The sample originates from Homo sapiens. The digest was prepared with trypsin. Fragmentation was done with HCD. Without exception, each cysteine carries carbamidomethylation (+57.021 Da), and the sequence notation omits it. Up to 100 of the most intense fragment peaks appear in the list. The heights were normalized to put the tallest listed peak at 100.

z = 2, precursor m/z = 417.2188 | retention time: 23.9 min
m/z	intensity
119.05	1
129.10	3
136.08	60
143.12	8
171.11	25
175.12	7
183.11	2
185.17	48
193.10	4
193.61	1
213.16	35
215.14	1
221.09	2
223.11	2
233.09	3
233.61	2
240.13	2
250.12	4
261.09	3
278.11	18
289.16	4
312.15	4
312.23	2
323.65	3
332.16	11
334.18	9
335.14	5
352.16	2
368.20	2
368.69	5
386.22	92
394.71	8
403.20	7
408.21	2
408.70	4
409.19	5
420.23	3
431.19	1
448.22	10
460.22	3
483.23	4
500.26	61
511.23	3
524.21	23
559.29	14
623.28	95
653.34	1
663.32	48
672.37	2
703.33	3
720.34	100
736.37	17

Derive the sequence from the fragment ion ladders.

In neutral form, the 2+ precursor at m/z 417.2188 has a mass of 832.423 Da.

y series, C-terminal residue first, counted from water plus a proton (19.018):
y1 175.12: +156.10 = R
y3 386.22: +211.10 = a gap that fits N + P (order open)
y4 500.26: +114.04 = N
y5 663.32: +163.06 = Y
y6 720.34: +57.02 = G
Step from the last y ion to MH+: 113.09 = L/I

Take a proton (1.007) as the start and read the b series from the N-terminus:
b2 171.11: +170.10 = a gap that fits A + V, or G + L/I (order open)
b3 334.18: +163.07 = Y
b4 448.22: +114.04 = N
From the end of the b ladder to the whole peptide (MH+, less water): 367.20 = a stretch that the mass alone does not identify

Combined: LGYN(211.10 Da)R. These steps give only the mass of each gap. L stands for leucine or isoleucine, which have the same mass.

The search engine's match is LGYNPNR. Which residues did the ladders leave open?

PN weighs 211.096, for the gap of 211.10.
The whole peptide comes to 832.419 Da, against 832.423 measured.

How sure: 99%
Matched peaks: 720.34 -> y6, 386.22 -> y3, 500.26 -> y4, 136.08 -> immonium Y, 663.32 -> y5, 171.11 -> b2, 278.11 -> internal YN, 332.16 -> y5^2, 448.22 -> b4, 334.18 -> b3, 143.12 -> a2, 175.12 -> y1, 335.14 -> internal GYN, 193.10 -> internal GY-28, 408.70 -> precursor-17^2, 483.23 -> y4-17, 250.12 -> internal YN-28, 420.23 -> a4, 323.65 -> y5-17^2, 221.09 -> internal GY, 368.20 -> y3-18, 408.21 -> precursor-18^2, 352.16 -> y6-17^2, 431.19 -> b4-17